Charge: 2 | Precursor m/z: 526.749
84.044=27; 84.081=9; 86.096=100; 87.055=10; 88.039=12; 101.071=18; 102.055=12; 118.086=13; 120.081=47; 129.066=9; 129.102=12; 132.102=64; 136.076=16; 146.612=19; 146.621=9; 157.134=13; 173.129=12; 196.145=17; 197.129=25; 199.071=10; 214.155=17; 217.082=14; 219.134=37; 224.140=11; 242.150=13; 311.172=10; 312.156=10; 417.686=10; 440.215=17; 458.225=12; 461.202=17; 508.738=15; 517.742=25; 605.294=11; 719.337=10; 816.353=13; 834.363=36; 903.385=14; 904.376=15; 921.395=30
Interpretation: QLSEFNDSL (prob. 99%)
Modifications: none; Chemical formula: C45H69N11O18; Monoisotopic mass: 1051.4822 Da; Share of listed intensity explained: 75%; Measured neutral mass: 1051.483 Da; Order taken from the database: Q1-L2, S3-E4
Fragment annotation: 86.096 = immonium L/I, 132.102 = y1, 120.081 = immonium F, 219.134 = y2, 834.363 = b7, 921.395 = b8, 84.044 = immonium E-H2O, 517.742 = precursor-H2O^2, 101.071 = a1, 440.215 = b4-H2O, 214.155 = a2, 904.376 = b8-NH3, 217.082 = int(SE), 903.385 = b8-H2O, 816.353 = b7-H2O, 242.150 = b2, 102.055 = immonium E, 88.039 = immonium D, 458.225 = b4, 224.140 = b2-H2O, 605.294 = b5, 199.071 = int(SE-H2O), 312.156 = b3-NH3, 719.337 = b6, 311.172 = b3-H2O, 87.055 = immonium N

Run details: The material is from Homo sapiens. The sample: run type: fraction series; strain: SK-N-MC expressing HLA-A*02:01; material: cells; health: Ewing sarcoma; treatment: interferon gamma; dose: 100 IU/mL; time: 24 h; extract: HLA class I peptides (bb7.2 immunoprecipitation); fraction: 9. No protease was used to prepare these peptides. Instrument: Orbitrap Fusion (fragmentation by HCD).